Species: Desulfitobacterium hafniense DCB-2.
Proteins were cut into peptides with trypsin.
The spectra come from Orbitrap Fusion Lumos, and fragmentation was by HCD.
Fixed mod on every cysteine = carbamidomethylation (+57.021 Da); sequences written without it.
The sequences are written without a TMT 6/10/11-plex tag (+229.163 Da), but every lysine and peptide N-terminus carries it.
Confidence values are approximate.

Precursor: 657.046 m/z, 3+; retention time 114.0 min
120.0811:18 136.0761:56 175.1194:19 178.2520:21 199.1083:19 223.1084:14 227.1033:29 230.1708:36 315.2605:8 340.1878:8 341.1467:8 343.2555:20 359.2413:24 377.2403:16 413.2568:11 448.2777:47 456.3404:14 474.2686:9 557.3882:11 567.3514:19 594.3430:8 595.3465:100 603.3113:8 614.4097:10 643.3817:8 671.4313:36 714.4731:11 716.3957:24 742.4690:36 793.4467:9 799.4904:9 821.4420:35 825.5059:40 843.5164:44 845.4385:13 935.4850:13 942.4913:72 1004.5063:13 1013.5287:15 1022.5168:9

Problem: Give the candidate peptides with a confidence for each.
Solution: ILTGGATLAPELEDLAR
Assignment confidence: 99%

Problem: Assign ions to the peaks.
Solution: y1 +R at 175.1194; y3 +LA at 359.2413; y4 +D at 474.2686; y5 +E at 603.3113; y6 +L at 716.3957; y7 +E at 845.4385; y8 +P at 942.4913; y9 +A at 1013.5287; b1 +I at 343.2555; b2 +L at 456.3404; b3 +T at 557.3882; b4 +G at 614.4097; b5 +G at 671.4313; b6 +A at 742.4690; b7 +T at 843.5164; b7-H2O at 825.5059; a1 at 315.2605; a6 at 714.4731; PE-CO internal at 199.1083; PE internal at 227.1033; PEL internal at 340.1878; tag ion at 230.1708